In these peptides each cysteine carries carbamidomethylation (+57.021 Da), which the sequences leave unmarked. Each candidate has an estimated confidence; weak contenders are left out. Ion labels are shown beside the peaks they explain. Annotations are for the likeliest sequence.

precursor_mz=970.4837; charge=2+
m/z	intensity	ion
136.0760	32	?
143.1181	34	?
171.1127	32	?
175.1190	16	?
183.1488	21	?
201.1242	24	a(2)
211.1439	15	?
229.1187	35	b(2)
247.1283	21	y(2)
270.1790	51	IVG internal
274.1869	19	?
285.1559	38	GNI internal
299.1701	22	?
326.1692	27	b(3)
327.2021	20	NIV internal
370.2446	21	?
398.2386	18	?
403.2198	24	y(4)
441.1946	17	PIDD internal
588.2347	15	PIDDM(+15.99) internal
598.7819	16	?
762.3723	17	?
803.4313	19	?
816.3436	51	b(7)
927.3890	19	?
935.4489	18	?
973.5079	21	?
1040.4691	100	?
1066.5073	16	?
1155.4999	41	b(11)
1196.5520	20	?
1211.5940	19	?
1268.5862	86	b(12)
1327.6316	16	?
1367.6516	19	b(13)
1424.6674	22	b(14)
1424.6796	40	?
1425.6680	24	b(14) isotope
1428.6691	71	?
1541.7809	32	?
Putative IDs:
  VEPIDDM(+15.99)PAGNIVGLVGID (confidence 99%)
Error: -4.1 ppm | Explained intensity: 44% | Bond coverage: 9 of 18 | Source protein: Elongation factor 2 (SMACR_00852, A0A8S9A7J5) | Residues: 443-461 | Specificity: one end was not made by the enzyme | Order taken from the database: V1-E2, I4-M7, P8-N11, V16-G17, I18-D19

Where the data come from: Species sampled: Sordaria macrospora. Mycelium grown 3 d in liquid BMM; anti-TagRFP-T immunoprecipitation on Protein G Dynabeads; SDS-PAGE, lanes cut into 4 pieces, tryptic in-gel digestion, C18 StageTips; nanoLC C18 94 min gradient, Q Exactive HF, top10 HCD DDA; MaxQuant LFQ. Sample details: material: mycelium; medium: biomalt maize medium (BMM), liquid; time: 3 days growth; extract: anti-TagRFP-T pulldown, in-gel tryptic digest. Protease used: trypsin. Mass spectrometer used: Q Exactive HF. Where isotope peaks gave a fragment's charge, it was converted to its singly charged m/z.